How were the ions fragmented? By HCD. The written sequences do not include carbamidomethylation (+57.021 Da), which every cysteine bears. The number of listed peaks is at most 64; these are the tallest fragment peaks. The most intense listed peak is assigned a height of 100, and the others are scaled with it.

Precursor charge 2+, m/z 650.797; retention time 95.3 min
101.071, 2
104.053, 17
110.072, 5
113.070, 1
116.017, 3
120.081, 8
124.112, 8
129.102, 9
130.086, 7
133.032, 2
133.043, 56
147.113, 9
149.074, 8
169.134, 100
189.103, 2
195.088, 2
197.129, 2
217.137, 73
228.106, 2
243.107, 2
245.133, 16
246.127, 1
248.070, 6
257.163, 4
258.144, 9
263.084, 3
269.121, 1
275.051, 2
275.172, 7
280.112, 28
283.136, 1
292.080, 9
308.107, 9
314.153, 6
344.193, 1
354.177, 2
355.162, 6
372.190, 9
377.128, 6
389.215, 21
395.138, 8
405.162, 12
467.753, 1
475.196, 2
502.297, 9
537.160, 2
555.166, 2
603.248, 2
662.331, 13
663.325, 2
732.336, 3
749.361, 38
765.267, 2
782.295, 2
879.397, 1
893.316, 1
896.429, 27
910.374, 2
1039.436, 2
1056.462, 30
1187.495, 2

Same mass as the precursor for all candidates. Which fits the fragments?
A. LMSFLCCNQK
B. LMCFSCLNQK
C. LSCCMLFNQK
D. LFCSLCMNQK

Selected: B, LMCFSCLNQK. In terms of matched b and y ions, the counts are 6 for A, 11 for B, 4 for C and 4 for D.

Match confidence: high
Peak identities:
ion	m/z
y1	147.113
y2	275.172
y3	389.215
y4	502.297
y5	662.331
y6	749.361
y7	896.429
y8	1056.462
y9	1187.495
b2	245.133
b3	405.162
y1-H2O	129.102
y1-NH3	130.086
y2-H2O	257.163
y2-NH3	258.144
y3-NH3	372.190
y6-NH3	732.336
y7-NH3	879.397
y8-NH3	1039.436
a2	217.137
int NQ	243.107
int SC	248.070
int CF-CO	280.112
int MC	292.080
int CF	308.107
int CFS-H2O	377.128
int CFS	395.138
int SCLN	475.196
int CFSC	555.166
imm. Q	101.071
imm. M	104.053
imm. F	120.081
imm. C(cam)	133.043